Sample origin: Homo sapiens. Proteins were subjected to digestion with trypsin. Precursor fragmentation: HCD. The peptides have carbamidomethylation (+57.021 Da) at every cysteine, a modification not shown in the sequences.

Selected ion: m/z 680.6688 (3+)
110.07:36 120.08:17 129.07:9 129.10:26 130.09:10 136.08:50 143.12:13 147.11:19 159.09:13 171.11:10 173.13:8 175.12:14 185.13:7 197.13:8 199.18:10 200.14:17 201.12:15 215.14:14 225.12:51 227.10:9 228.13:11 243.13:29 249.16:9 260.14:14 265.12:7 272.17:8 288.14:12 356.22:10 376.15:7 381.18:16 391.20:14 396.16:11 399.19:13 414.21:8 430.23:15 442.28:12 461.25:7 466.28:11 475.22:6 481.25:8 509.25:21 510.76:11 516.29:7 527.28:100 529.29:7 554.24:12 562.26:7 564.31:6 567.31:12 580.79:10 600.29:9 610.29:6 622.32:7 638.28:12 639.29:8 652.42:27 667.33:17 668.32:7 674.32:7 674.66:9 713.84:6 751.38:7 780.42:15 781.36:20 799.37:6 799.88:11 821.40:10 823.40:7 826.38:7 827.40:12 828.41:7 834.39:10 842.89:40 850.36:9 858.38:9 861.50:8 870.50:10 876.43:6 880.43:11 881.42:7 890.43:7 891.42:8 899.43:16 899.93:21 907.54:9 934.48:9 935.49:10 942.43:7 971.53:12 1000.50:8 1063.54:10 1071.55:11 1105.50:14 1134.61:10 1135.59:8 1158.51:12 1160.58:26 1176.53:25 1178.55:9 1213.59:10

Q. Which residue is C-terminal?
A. K, lysine.

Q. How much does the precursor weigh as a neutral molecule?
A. Subtract 1.00728 from the m/z and multiply the result by 3: 2038.985 Da.

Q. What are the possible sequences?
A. {"[Acetyl]-SLLSGNHIAYDYHPPADK": "near certain"}

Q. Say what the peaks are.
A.
  527.28 y5
  225.12 b2-H2O
  136.08 imm Y
  842.89 y15 2+
  110.07 imm H
  243.13 b2
  129.10 y1-H2O
  1176.53 y10
  899.93 y16 2+ iso1
  147.11 y1
  899.43 y16 2+
  381.18 int(PPAD)
  201.12 int(LS)
  430.23 y4
  215.14 a2
  1105.50 y9
  827.40 y7
  799.88 y14 2+ iso1
  356.22 b3
  834.39 y15-NH3 2+
  130.09 y1-NH3
  935.49 b9
  1213.59 b11
  674.66 precursor-H2O 3+
  173.13 int(LS-CO)
  414.21 y7 2+
  890.43 y16-H2O 2+
  751.38 b7
  185.13 int(IA)
  562.26 y15 3+
  942.43 y8
  881.42 b16-NH3 2+
  799.37 y14 2+
  713.84 y12 2+